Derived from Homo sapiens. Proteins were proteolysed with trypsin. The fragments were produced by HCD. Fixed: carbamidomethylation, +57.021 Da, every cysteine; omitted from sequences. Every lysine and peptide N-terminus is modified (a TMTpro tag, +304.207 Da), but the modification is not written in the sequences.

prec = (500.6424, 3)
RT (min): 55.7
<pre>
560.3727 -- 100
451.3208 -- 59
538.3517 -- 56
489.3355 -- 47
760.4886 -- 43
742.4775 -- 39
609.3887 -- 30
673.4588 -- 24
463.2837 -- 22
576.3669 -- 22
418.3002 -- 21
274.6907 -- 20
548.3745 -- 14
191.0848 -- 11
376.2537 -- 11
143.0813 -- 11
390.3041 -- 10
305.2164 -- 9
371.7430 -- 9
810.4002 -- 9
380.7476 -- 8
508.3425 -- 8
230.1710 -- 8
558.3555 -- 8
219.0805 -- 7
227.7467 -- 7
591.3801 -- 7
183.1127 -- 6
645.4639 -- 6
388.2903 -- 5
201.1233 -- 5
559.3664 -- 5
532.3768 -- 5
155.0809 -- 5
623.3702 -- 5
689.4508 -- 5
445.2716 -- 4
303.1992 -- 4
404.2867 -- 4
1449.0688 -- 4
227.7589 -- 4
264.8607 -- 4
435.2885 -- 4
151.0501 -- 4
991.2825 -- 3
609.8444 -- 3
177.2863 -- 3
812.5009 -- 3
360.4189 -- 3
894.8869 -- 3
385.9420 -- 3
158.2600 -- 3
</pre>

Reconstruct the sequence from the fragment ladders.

The neutral mass is 1498.905 Da for the 3+ precursor at m/z 500.6424.

Start at 19.018 (water plus a proton) and follow the y series from the C-terminus:
y1 451.3208: +432.3030 = K(+304.21)
y2 538.3517: +87.0309 = S
y3 609.3887: +71.0370 = A
Step from the last y ion to MH+: 890.52 = a gap that this step does not resolve

Stepping through the b ions from the N-terminus, beginning from a proton (1.007):
b1 418.3002: +417.2929 = L/I with the terminal +304.21
b2 489.3355: +71.0353 = A
b3 560.3727: +71.0372 = A
b4 673.4588: +113.0861 = L/I
b5 760.4886: +87.0298 = S

Between the cleavages of b 760.4886 and y 609.3887, by the precursor mass: 131.04 = M

Match: IAAISMASK, calculated mass 1498.904 Da. The masses do not tell L from I, so that choice is not read from the ladders.

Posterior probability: 99%
Matched peaks:
- 560.3727: b3
- 451.3208: y1
- 538.3517: y2
- 489.3355: b2
- 760.4886: b5
- 742.4775: b5-H2O
- 609.3887: y3
- 673.4588: b4
- 418.3002: b1
- 191.0848: SM-CO internal
- 143.0813: AA internal
- 390.3041: a1
- 305.2164: whole tag
- 219.0805: SM internal
- 591.3801: y3-H2O
- 183.1127: IS-H2O internal
- 645.4639: a4
- 201.1233: IS internal
- 532.3768: a3